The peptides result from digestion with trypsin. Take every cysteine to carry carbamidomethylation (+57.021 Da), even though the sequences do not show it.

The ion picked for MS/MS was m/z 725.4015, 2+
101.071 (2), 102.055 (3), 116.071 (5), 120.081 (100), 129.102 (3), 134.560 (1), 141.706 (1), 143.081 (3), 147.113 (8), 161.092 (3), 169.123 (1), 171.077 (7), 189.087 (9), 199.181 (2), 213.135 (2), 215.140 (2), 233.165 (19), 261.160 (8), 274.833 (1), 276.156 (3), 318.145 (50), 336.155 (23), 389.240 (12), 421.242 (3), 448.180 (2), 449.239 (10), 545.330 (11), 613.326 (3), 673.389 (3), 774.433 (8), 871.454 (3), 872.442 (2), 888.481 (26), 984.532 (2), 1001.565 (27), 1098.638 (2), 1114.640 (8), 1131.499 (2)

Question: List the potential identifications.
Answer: STFIINTQGVLEK - almost certain

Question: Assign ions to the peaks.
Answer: 101.071 = immonium Q, 102.055 = immonium E, 120.081 = immonium F, 129.102 = y1-18, 147.113 = y1, 161.092 = a2, 171.077 = b2-18, 189.087 = b2, 233.165 = int FI-28, 261.160 = int FI, 276.156 = y2, 318.145 = b3-18, 336.155 = b3, 389.240 = y3, 421.242 = a4, 449.239 = b4, 545.330 = y5, 673.389 = y6, 774.433 = y7, 871.454 = y8-17, 888.481 = y8, 984.532 = y9-17, 1001.565 = y9, 1114.640 = y10

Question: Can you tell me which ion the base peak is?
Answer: m/z: 120.081 | Ion: immonium F | Description: the immonium ion of phenylalanine

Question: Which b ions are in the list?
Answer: b2, b3 and b4.